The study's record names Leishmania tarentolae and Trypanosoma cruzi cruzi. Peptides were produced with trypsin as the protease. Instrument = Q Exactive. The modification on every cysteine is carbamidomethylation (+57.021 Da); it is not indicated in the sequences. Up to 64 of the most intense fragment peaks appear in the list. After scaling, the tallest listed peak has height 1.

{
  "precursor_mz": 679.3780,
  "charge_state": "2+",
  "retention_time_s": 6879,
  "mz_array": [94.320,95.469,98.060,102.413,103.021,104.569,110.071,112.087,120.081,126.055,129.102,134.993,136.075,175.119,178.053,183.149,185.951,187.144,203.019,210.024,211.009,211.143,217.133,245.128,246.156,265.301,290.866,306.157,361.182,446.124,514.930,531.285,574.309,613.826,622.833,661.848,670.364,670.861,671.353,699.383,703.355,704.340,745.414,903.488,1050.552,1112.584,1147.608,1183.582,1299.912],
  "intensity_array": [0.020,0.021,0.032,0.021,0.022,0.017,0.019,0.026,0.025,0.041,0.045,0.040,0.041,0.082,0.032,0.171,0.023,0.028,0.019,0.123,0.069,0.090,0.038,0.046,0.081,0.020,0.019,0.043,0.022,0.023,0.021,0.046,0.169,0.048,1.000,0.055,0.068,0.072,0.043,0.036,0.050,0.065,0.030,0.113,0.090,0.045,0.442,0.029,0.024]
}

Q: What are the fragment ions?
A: 175.12 = y1 +R | 361.18 = y3 +GE | 531.29 = y5 +GI | 745.41 = y7 +TI | 903.49 = y9 +GT | 1050.55 = y10 +F | 1147.61 = y11 +P | 574.31 = y11²⁺ | 622.83 = y12²⁺ +P | 211.14 = b2 +IP | 613.83 = y12-H2O²⁺ | 183.15 = a2 | 670.36 = precursor-H2O²⁺ | 670.86 = precursor-NH3²⁺ | 217.13 = internal PF-CO | 245.13 = internal PF | 112.09 = immonium R-NH3 | 120.08 = immonium F

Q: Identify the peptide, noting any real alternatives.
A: IPPFGTTIGIGER
Conf.: 99%

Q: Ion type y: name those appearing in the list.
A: y1, y3, y5, y7, y9, y10, y11 and y12.